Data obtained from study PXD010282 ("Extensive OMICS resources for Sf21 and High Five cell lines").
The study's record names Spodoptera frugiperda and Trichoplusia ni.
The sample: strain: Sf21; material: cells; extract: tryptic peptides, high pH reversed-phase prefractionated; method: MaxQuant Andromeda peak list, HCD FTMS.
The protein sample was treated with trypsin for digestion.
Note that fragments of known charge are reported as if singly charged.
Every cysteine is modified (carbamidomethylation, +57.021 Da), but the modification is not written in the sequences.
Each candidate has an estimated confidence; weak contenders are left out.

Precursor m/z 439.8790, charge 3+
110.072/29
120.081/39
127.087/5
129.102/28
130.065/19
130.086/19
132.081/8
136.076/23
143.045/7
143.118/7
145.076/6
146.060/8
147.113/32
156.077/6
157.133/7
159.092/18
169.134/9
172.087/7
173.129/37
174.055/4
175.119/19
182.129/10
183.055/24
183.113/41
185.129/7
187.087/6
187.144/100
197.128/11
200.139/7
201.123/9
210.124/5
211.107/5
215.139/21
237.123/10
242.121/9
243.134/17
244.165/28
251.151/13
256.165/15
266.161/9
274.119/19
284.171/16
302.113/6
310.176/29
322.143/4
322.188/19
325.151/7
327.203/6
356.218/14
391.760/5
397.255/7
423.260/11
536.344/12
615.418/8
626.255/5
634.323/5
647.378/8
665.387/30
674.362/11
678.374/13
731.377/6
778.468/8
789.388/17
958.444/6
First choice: QVDWDSW[Trp->Kynurenin]LHK
Chance of being right: 90%
Modified residues: oxidation to kynurenine on W7 | Precursor error: +0.2 ppm | Matched intensity: 23% | Backbone bonds with an ion: 5 of 9 | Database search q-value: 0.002 | Species: Spodoptera frugiperda
Annotated peaks: 110.072 immonium H; 129.102 y1-H2O; 130.086 y1-NH3; 147.113 y1; 159.092 immonium W; 200.139 a2; 210.124 b2-H2O; 211.107 b2-NH3; 266.161 y2-H2O; 284.171 y2; 325.151 b3-H2O; 397.255 y3; 626.255 b5-H2O; 674.362 y5; 789.388 y6; 958.444 y7-NH3